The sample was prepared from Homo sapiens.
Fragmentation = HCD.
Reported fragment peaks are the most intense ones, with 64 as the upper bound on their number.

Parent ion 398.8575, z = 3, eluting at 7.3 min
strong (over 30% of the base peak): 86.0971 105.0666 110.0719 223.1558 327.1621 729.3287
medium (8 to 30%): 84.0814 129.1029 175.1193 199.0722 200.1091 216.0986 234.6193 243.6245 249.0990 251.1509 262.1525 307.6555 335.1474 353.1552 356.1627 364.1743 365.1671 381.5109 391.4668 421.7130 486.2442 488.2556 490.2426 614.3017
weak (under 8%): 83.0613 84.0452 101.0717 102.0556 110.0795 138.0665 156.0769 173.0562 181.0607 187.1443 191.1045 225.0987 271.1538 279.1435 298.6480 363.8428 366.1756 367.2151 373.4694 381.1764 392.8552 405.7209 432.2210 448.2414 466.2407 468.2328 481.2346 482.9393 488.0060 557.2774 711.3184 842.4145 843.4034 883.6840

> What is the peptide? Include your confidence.
* SQHIN(+0.98)GASHSR: 99%

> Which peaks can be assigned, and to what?
mz,ion
84.0452,imm Q-NH3
86.0971,imm L/I
101.0717,imm Q
110.0719,imm H
173.0562,N(+0.98)G internal
175.1193,y1
191.1045,y3-H2O++
199.0722,b2-NH3
200.1091,y3++
216.0986,b2
223.1558,HI-CO internal
225.0987,SH internal
234.6193,y4-H2O++
243.6245,y4++
251.1509,HI internal
262.1525,y2
279.1435,y5++
298.6480,y6-H2O++
307.6555,y6++
327.1621,y9+++
335.1474,b3-H2O
353.1552,b3
356.1627,y7-H2O++
365.1671,y7++
366.1756,HIN(+0.98) internal
392.8552,parent-H2O+++
421.7130,y8++
466.2407,b4
468.2328,y4-H2O
481.2346,y9-H2O++
486.2442,y4
490.2426,y9++
557.2774,y5
614.3017,y6
711.3184,y7-H2O
729.3287,y7
842.4145,y8